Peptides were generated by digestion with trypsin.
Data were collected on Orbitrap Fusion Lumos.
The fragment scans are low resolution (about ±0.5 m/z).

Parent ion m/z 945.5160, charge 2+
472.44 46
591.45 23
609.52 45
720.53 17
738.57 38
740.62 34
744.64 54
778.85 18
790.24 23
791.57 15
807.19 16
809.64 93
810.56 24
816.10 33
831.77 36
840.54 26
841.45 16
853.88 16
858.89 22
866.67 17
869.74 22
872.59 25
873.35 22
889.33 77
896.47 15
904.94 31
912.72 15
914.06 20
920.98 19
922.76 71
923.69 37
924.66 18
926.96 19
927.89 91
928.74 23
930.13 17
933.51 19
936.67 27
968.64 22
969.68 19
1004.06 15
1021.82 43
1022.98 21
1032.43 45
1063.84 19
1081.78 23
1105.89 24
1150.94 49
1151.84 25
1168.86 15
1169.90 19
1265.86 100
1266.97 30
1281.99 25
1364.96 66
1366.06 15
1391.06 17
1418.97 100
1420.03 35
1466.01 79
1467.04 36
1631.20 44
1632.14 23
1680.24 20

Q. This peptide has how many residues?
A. It has 17 residues.

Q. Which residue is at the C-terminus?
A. K, lysine.

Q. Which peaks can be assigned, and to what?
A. {"y4": 472.44, "y5 +H": 609.52, "y6 +E": 738.57, "y7 +A": 809.64, "y8 +L": 922.76, "y9 +V": 1021.82, "y10 +E": 1150.94, "y11 +D": 1265.86, "y12 +V": 1364.96, "y13 +T": 1466.01, "y14^2 +I": 790.24, "y15 +T": 1680.24, "y16^2 +P": 889.33, "b7": 740.62, "b8 +E": 869.74, "b9 +V": 968.64, "b10 +L": 1081.78, "b12 +AE": 1281.99, "b13 +H": 1418.97, "b15^2 +PD": 816.10, "y5-18": 591.45, "y6-18": 720.53, "y7-18": 791.57, "b10-18": 1063.84, "prec-18^2": 936.67, "y7 isotope": 810.56, "y8 isotope": 923.69, "y9 isotope": 1022.98, "y10 isotope": 1151.84, "y11 isotope": 1266.97, "y12 isotope": 1366.06, "b13 isotope": 1420.03, "y13 isotope": 1467.04}

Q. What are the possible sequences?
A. LPTITVDEVLAEHPDIK
Estimated probability: 0.99

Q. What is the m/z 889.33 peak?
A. The ion at m/z 889.33 is y16^2, corresponding to the last 16 residues (PTITVDEVLAEHPDIK), charge 2+.